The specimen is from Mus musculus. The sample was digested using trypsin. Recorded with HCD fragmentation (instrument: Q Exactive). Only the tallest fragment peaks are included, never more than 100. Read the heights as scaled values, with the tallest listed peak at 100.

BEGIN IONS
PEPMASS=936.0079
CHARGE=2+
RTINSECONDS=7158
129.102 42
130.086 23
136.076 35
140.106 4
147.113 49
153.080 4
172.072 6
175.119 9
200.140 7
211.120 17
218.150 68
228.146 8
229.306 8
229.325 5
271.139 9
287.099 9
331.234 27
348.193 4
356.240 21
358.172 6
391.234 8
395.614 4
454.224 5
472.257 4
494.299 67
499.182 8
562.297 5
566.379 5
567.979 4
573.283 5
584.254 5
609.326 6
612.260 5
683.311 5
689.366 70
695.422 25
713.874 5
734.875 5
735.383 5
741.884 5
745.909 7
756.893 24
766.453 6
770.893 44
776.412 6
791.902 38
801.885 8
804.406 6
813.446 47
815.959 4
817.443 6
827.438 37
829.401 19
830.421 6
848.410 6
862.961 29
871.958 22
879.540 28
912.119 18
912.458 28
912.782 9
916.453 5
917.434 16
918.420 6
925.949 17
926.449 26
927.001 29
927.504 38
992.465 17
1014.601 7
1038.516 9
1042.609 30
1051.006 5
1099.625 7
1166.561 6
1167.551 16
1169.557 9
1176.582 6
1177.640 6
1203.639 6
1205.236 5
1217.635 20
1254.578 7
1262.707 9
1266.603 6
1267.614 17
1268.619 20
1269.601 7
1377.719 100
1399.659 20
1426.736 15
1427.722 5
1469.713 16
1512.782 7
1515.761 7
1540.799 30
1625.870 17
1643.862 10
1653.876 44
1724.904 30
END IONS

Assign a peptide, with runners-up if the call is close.
ARKPLEALYGYDYLAK (confidence 0.99)

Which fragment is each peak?
1377.72 [b12], 689.37 [b12(2+)], 218.15 [y2], 494.30 [y4], 147.11 [y1], 813.45 [y14-H2O(2+)], 770.89 [b13(2+)], 1653.88 [b14], 129.10 [y1-H2O], 927.50 [prec-NH3(2+)], 827.44 [b14(2+)], 136.08 [Imm-Y], 1042.61 [b9], 1540.80 [b13], 1724.90 [b15], 927.00 [prec-H2O(2+)], 862.96 [b15(2+)], 879.54 [b8], 331.23 [y3], 695.42 [b6], 130.09 [y1-NH3], 356.24 [b3], 829.40 [y7], 992.47 [y8], 211.12 [b2-NH3], 1625.87 [y14-H2O], 1643.86 [y14], 1262.71 [b11], 228.15 [b2], 499.18 [YGYD internal], 200.14 [y2-H2O], 1512.78 [a13], 1515.76 [y13], 1099.63 [b10], 1176.58 [y10], 609.33 [y5], 766.45 [b7], 566.38 [b5], 348.19 [ALY internal]

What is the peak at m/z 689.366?
The peak at m/z 689.366 is the ion b12(2+), which here means the first 12 residues (ARKPLEALYGYD), charge 2+.